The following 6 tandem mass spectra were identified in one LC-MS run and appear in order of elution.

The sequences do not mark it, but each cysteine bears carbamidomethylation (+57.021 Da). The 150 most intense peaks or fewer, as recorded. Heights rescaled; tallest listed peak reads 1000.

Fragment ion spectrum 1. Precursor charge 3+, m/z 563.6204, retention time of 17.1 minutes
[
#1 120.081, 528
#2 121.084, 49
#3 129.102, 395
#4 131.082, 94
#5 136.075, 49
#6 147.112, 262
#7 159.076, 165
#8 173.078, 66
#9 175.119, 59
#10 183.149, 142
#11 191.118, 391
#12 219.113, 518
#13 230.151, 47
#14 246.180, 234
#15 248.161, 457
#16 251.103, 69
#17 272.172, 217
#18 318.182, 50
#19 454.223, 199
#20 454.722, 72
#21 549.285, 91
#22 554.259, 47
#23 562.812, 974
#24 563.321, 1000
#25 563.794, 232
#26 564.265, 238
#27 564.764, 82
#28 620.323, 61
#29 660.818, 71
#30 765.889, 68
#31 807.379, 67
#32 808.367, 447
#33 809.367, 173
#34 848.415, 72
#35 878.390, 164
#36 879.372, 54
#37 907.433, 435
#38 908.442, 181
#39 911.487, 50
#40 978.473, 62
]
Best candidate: ASPIKQESNNATSDVK (prob. 0.90)
Molecular formula: C69H117N21O28
Fragment assignments:
- y1-H2O, 129.102
- a2, 131.082
- y1, 147.112
- b2, 159.076
- y2, 246.180
- y5, 549.285
- y6, 620.323
- y12(2+), 660.818
- y14(2+), 765.889
- y8, 848.415

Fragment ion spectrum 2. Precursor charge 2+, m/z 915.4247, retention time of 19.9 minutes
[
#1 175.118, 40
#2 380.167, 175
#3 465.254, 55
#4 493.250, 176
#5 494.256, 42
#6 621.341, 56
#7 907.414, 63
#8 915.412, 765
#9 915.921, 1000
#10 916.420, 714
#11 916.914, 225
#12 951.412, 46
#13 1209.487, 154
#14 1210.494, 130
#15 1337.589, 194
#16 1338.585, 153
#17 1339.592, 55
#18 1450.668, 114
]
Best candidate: GAGGHLKEECATLNGCR (prob. 0.90)
Molecular formula: C72H120N26O26S2
Fragment assignments:
- y1, 175.118
- b5, 380.167
- a6, 465.254
- b6, 493.250
- b6+i, 494.256
- b7, 621.341
- y8, 951.412
- y10, 1209.487
- y10+i, 1210.494
- y11, 1337.589
- y11+i, 1338.585
- y11+2i, 1339.592
- y12, 1450.668

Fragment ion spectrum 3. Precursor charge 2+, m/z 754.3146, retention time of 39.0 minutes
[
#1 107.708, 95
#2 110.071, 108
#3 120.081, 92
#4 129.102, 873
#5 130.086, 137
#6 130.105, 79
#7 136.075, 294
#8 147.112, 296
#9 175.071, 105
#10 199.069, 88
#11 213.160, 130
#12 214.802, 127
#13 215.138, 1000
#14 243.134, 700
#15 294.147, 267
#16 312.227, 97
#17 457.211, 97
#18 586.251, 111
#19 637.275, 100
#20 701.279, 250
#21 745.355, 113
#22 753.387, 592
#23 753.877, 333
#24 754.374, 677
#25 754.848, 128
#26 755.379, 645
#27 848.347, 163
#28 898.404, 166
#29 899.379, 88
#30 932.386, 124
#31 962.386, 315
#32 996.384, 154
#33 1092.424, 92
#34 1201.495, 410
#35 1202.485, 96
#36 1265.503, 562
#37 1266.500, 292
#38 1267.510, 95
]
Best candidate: LESSENFDEYM[Oxidation]K (prob. 0.99)
Molecular formula: C64H94N14O26S
Fragment assignments:
- F immonium, 120.081
- y1-H2O, 129.102
- y1-NH3, 130.086
- y1-H2O+i, 130.105
- Y immonium, 136.075
- y1, 147.112
- internal SS, 175.071
- a2, 215.138
- b2, 243.134
- y2, 294.147
- y3, 457.211
- y4, 586.251
- y5, 701.279
- y6, 848.347
- y7, 962.386
- y10-CH4SO, 1201.495
- y10, 1265.503
- y10+i, 1266.500
- y10+2i, 1267.510

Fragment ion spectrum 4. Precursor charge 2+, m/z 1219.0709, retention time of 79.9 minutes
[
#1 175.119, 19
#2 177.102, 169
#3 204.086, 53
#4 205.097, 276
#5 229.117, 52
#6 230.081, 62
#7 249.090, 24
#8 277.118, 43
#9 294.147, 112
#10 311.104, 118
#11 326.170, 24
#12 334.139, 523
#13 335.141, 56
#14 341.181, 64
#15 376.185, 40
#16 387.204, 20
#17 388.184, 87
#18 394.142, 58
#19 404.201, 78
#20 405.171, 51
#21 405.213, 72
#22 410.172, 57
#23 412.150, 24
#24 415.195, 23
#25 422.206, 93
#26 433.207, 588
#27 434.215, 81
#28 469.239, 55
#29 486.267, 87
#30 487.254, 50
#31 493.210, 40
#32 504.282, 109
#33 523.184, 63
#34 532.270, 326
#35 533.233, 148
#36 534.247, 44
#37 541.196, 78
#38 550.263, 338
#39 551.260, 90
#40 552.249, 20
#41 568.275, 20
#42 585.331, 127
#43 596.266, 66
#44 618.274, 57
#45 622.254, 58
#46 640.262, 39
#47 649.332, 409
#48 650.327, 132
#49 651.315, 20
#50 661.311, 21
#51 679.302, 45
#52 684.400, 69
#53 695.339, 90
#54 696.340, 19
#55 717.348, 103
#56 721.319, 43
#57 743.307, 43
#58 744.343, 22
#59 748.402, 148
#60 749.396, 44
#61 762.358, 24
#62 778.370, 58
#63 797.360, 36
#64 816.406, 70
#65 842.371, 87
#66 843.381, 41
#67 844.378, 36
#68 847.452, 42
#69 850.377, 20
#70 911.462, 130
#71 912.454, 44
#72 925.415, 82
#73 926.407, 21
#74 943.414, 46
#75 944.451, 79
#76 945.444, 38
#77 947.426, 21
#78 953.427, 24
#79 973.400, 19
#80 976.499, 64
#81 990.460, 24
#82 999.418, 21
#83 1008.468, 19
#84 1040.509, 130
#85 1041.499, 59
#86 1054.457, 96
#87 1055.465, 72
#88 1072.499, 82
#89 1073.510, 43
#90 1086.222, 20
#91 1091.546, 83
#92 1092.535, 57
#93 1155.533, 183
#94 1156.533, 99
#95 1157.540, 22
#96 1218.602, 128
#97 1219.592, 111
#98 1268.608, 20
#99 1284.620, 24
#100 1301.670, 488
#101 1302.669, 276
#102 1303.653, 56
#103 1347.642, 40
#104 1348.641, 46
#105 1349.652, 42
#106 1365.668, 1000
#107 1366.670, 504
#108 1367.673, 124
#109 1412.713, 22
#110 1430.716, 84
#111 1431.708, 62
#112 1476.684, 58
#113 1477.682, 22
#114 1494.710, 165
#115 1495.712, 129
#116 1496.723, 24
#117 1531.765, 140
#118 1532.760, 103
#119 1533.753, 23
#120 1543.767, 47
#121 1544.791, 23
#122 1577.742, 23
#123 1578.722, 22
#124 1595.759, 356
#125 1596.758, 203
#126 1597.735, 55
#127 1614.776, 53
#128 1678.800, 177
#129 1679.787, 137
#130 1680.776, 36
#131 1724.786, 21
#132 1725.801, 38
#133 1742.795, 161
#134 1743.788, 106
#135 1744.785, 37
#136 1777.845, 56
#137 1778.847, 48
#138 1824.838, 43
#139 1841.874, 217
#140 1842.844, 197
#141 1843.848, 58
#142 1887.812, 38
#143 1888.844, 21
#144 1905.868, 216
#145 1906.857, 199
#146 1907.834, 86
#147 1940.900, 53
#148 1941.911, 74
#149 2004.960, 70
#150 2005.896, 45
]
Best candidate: GFEVVYM[Oxidation]TEPIDEYVVQQM[Oxidation]K (prob. 0.99)
Molecular formula: C109H165N23O36S2
Fragment assignments:
- a2, 177.102
- b2, 205.097
- internal EV, 229.117
- internal M[Oxidation]T, 249.090
- y2-NH3, 277.118
- y2, 294.147
- internal YM[Oxidation], 311.104
- internal PID, 326.170
- b3, 334.139
- b3+i, 335.141
- internal FEV, 376.185
- internal YM[Oxidation]T-H2O, 394.142
- a4, 405.213
- internal VYM[Oxidation], 410.172
- internal YM[Oxidation]T, 412.150
- b4-H2O, 415.195
- y3, 422.206
- b4, 433.207
- y4-CH4SO, 486.267
- a5, 504.282
- b5, 532.270
- y4-NH3, 533.233
- internal YM[Oxidation]TE, 541.196
- y4, 550.263
- y5-CH4SO, 585.331
- internal PIDEY, 618.274
- y5, 649.332
- y6-CH4SO, 684.400
- b6, 695.339
- b6+i, 696.340
- internal PIDEYV, 717.348
- y6, 748.402
- b7-CH4SO, 778.370
- b7, 842.371
- b7+i, 843.381
- b7+2i, 844.378
- y7, 911.462
- b8-H2O, 925.415
- b8, 943.414
- y15(2+), 953.427
- b9-CH4SO, 1008.468
- y8, 1040.509
- b9-H2O, 1054.457
- b9-H2O+i, 1055.465
- y9, 1155.533
- y9+i, 1156.533
- y9+2i, 1157.540
- b11-CH4SO, 1218.602
- y10, 1268.608
- y11-CH4SO, 1301.670
- y11-CH4SO+i, 1302.669
- y11-NH3, 1348.641
- y11-NH3+i, 1349.652
- y11, 1365.668
- y11+i, 1366.670
- y11+2i, 1367.673
- y12-CH4SO, 1430.716
- y12-CH4SO+i, 1431.708
- y12, 1494.710
- y12+i, 1495.712
- y12+2i, 1496.723
- y13-CH4SO, 1531.765
- y13-CH4SO+i, 1532.760
- y13-CH4SO+2i, 1533.753
- y13-H2O, 1577.742
- y13-NH3, 1578.722
- y13, 1595.759
- y13+i, 1596.758
- y14-CH4SO, 1678.800
- y14-H2O, 1724.786
- y14-H2O+i, 1725.801
- y14, 1742.795
- y14+i, 1743.788
- y14+2i, 1744.785
- y15-NH3, 1888.844
- y15, 1905.868
- y15+i, 1906.857

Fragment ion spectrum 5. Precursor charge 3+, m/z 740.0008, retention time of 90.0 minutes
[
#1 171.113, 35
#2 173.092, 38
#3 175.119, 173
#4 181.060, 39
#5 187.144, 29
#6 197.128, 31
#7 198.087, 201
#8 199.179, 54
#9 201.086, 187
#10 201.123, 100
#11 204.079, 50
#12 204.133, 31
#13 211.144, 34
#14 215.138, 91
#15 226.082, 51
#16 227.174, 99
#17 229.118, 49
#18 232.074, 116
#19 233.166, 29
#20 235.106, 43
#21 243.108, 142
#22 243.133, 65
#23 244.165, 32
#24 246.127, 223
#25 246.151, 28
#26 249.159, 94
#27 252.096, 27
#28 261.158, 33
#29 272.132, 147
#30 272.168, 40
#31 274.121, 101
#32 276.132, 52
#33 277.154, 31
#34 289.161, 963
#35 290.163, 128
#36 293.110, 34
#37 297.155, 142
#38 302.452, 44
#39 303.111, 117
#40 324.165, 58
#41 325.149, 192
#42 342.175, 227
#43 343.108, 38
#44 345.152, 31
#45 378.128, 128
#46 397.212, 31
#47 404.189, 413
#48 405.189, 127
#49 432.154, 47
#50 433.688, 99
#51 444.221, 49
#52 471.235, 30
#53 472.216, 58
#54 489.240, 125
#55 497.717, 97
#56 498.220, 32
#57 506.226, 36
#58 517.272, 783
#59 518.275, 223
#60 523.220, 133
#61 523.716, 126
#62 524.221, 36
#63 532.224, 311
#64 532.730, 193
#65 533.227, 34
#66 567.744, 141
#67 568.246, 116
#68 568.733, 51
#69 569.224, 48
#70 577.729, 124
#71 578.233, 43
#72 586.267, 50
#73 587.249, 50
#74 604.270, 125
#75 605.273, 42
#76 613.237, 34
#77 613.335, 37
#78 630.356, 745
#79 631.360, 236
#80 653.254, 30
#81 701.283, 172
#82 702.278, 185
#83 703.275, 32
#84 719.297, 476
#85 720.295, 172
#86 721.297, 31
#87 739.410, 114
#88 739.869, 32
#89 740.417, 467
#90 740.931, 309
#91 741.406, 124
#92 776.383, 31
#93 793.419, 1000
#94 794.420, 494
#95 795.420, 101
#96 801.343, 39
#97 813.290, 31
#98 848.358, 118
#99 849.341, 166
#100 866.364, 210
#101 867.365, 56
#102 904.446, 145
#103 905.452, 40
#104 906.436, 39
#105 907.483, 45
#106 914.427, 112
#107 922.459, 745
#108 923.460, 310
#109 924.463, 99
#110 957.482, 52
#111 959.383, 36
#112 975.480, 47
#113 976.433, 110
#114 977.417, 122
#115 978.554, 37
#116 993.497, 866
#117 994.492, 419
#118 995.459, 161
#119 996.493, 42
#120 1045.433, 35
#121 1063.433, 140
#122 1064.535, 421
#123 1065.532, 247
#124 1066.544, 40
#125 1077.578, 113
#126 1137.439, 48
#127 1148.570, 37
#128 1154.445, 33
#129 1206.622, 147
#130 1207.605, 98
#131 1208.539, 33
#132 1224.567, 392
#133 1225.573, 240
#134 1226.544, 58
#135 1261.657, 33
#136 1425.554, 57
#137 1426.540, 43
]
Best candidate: QNVFDDFQCAAEYLIDNR (prob. 0.99)
Molecular formula: C96H140N26O33S
Fragment assignments:
- internal AE-CO, 173.092
- y1, 175.119
- internal LI-CO, 199.179
- internal AE, 201.086
- internal ID-CO, 201.123
- internal CA-CO, 204.079
- b2-NH3, 226.082
- internal LI, 227.174
- internal ID, 229.118
- internal CA, 232.074
- b2, 243.108
- internal YL-CO, 249.159
- y2-NH3, 272.132
- internal FQ, 276.132
- internal YL, 277.154
- y2, 289.161
- y2+i, 290.163
- internal EY, 293.110
- internal CAA, 303.111
- b3-H2O, 324.165
- b3-NH3, 325.149
- b3, 342.175
- internal FDD, 378.128
- y6(2+), 397.212
- y3, 404.189
- y3+i, 405.189
- internal CAAE, 432.154
- b4-H2O, 471.235
- b4-NH3, 472.216
- b4, 489.240
- y4, 517.272
- y4+i, 518.275
- b5-H2O, 586.267
- b5-NH3, 587.249
- b5, 604.270
- b5+i, 605.273
- y5-NH3, 613.335
- y5, 630.356
- y5+i, 631.360
- b6-H2O, 701.283
- b6-NH3, 702.278
- b6-NH3+i, 703.275
- b6, 719.297
- b6+i, 720.295
- b6+2i, 721.297
- y6-NH3, 776.383
- y6, 793.419
- y6+i, 794.420
- y6+2i, 795.420
- b7-H2O, 848.358
- b7-NH3, 849.341
- b7, 866.364
- b7+i, 867.365
- y7-H2O, 904.446
- y7-H2O+i, 905.452
- y7, 922.459
- y7+i, 923.460
- y7+2i, 924.463
- y8-H2O, 975.480
- y8, 993.497
- y8+i, 994.492
- y9, 1064.535
- y9+i, 1065.532
- y9+2i, 1066.544
- b9-NH3, 1137.439
- b9, 1154.445
- y10, 1224.567
- y10+i, 1225.573
- b12, 1425.554

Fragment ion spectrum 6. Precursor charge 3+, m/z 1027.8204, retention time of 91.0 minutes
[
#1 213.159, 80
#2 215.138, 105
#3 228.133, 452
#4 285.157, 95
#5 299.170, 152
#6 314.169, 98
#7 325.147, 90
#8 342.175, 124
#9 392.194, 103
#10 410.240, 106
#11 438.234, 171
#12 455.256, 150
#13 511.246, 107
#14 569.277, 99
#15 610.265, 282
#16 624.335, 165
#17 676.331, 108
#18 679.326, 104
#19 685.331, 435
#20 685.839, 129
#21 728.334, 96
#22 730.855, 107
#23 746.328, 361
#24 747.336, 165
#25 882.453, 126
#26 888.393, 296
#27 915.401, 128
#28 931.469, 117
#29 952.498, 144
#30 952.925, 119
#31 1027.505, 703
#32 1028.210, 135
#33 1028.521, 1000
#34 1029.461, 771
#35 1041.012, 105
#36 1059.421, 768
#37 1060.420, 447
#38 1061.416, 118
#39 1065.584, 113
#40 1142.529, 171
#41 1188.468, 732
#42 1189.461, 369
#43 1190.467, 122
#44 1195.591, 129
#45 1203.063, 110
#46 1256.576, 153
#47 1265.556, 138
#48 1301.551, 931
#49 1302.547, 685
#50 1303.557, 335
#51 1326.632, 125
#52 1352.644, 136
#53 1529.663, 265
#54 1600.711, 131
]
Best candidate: QVNIMCPEGLNILANIIEGNYDSMNMK (prob. 0.90)
Molecular formula: C130H213N35O43S4
Fragment assignments:
- b2, 228.133
- internal GLN, 285.157
- internal LAN, 299.170
- b3-NH3, 325.147
- b3, 342.175
- y3, 392.194
- b4-NH3, 438.234
- b4, 455.256
- internal PEGLN, 511.246
- b5-NH3, 569.277
- y5, 610.265
- internal PEGLNI, 624.335
- b6-H2O, 728.334
- b6, 746.328
- b6+i, 747.336
- b9, 1029.461
- y9, 1059.421
- y9+i, 1060.420
- y9+2i, 1061.416
- b10, 1142.529
- y10, 1188.468
- y10+i, 1189.461
- y10+2i, 1190.467
- b11, 1256.576
- y11, 1301.551
- y11+i, 1302.547
- y11+2i, 1303.557
- b12-NH3, 1352.644

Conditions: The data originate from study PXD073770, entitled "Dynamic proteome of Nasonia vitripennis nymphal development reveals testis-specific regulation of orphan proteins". The sample originates from Nasonia vitripennis. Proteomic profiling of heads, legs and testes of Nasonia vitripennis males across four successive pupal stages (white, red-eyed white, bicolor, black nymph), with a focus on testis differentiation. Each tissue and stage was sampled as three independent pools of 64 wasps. The digestion used trypsin. The peptides were measured on Q Exactive HF.